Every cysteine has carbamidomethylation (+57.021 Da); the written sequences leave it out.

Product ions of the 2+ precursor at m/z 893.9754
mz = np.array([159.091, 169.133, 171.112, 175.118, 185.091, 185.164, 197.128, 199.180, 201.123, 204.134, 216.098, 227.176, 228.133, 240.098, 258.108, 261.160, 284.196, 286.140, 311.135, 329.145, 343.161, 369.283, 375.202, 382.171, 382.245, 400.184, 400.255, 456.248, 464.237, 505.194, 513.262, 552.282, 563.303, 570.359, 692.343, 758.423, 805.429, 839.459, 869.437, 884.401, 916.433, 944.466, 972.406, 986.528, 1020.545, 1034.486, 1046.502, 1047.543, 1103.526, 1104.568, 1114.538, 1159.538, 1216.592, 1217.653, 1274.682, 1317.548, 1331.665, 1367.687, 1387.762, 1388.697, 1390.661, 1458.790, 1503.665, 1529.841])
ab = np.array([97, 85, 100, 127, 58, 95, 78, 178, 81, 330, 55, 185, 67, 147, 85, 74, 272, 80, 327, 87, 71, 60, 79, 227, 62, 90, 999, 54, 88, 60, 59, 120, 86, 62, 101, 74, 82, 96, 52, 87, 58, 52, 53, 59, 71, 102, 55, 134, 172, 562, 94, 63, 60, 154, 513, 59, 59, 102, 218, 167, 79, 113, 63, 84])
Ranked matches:
1) EQAALGLGELIEVTSEK (0.99)
Formula: C77H131N19O29; Precursor error: +0.1 ppm; Cleavages seen: 12 of 16; Residues whose order the peaks leave open: E1-Q2, T14-K17
What each peak is:
y4 464.24
y5 563.30
y6 692.34
y7 805.43
y9 1047.54
y10 1104.57
y11 1217.65
y12 1274.68
y13 1387.76
y14 1458.79
y15 1529.84
b2 258.11
b3 329.15
b4 400.18
b5 513.26
b9 869.44
b2-H2O 240.10
b3-H2O 311.14
b4-H2O 382.17
b6-H2O 552.28
internal-GLG 228.13
internal-LGL 284.20

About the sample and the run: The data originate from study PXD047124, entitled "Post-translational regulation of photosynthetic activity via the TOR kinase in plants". Species sampled: Nicotiana benthamiana. Conditions of this sample: material: leaf; treatment: biotin labelling; time: 2 h; extract: streptavidin enrichment of biotinylated proteins. Digestion protease: trypsin. Which instrument and fragmentation? Q Exactive and HCD.